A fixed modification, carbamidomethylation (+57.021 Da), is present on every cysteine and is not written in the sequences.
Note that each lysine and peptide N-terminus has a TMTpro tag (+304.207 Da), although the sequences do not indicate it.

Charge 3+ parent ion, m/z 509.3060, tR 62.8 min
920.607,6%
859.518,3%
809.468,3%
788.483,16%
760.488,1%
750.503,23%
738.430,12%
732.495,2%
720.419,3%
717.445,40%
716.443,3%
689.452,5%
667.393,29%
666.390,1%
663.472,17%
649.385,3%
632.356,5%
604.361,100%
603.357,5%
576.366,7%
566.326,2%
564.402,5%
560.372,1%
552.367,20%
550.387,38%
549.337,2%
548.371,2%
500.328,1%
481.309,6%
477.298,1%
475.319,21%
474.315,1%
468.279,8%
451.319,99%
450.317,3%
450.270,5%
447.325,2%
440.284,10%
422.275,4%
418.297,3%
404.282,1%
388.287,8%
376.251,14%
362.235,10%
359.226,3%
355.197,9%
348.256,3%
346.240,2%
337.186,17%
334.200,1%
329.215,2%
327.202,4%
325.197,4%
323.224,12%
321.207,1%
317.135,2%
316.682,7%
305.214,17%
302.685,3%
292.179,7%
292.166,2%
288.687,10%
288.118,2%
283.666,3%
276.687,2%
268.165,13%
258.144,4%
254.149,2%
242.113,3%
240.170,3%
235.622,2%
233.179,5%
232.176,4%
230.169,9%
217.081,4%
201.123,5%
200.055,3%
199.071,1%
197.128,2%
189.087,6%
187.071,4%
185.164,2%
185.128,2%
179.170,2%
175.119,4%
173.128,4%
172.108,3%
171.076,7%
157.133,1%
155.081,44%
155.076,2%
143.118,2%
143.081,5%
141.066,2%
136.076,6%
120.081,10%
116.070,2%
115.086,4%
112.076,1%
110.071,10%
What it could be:
1. AVELAAN(+0.98)TK (confidence 0.99)
PTMs: deamidation on N7 | Formula: C55[13C]14H118N12[15N]4O21 | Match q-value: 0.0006 | Protein match: Transketolase (TKT, P29401) | Residues: 457-465 | Precursor neutral mass: 1524.896 Da | Order taken from the database: none
Assigned peaks: 115.086 internal AA-28 | 143.081 internal AA | 157.133 internal LA-28 | 185.128 internal LA | 187.071 internal AN(+0.98) | 189.087 internal N(+0.98)T-28 | 199.071 internal N(+0.98)T-18 | 217.081 internal N(+0.98)T | 276.687 y2^2 | 288.118 internal AN(+0.98)T | 305.214 tag ion | 325.197 y3-18^2 | 334.200 y3^2 | 348.256 a1 | 376.251 b1 | 447.325 a2 | 451.319 y1 | 475.319 b2 | 552.367 y2 | 576.366 a3 | 604.361 b3 | 649.385 y3-18 | 667.393 y3 | 689.452 a4 | 717.445 b4 | 720.419 y4-18 | 738.430 y4 | 760.488 a5 | 788.483 b5 | 809.468 y5 | 859.518 b6

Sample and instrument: The specimen is from Homo sapiens. The proteins had been digested by trypsin. Fragment spectra were generated by HCD and measured on Orbitrap Exploris 480.